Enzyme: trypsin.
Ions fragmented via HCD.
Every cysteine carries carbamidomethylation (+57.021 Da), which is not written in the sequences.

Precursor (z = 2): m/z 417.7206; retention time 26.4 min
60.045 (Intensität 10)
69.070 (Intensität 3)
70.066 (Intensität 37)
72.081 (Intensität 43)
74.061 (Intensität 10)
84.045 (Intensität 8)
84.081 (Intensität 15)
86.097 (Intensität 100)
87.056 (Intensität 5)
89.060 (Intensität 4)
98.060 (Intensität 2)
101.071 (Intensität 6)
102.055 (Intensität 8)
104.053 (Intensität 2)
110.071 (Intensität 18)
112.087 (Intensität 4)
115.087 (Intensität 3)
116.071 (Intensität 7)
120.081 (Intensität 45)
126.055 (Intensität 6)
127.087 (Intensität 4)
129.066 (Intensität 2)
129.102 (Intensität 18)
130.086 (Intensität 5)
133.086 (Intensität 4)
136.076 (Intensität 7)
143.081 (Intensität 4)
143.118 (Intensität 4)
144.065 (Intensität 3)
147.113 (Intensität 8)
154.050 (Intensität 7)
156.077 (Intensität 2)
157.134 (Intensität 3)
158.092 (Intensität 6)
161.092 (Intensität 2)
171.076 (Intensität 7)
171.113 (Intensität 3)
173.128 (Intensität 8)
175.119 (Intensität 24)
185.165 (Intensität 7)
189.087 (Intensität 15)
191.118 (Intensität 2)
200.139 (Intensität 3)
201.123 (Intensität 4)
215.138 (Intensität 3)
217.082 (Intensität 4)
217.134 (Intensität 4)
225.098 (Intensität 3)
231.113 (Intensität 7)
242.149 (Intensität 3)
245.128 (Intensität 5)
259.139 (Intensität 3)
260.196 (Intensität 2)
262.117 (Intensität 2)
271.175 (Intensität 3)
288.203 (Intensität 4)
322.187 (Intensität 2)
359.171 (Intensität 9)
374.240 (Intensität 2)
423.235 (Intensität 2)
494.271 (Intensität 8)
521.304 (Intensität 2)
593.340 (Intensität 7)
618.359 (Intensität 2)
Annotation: 147.11 = y1, 260.20 = y2, 374.24 = y3, 521.30 = y4, 618.36 = y5, 217.08 = b2, 129.10 = y1-H2O, 130.09 = y1-NH3, 60.05 = a1, 189.09 = a2, 217.13 = int. PF-CO, 245.13 = int. PF, 262.12 = int. FN, 359.17 = int. PFN, 70.07 = imm. P, 84.05 = imm. E-H2O, 84.08 = imm. K-NH3, 86.10 = imm. L/I, 87.06 = imm. N, 102.06 = imm. E, 120.08 = imm. F
Candidate peptides:
* SEPFNLK: high, 95%
Theoretical neutral mass: 833.4283 Da
Error: -2.0 ppm
Cleavages seen: 5 of 6
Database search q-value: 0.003
Observed mass: 833.427 Da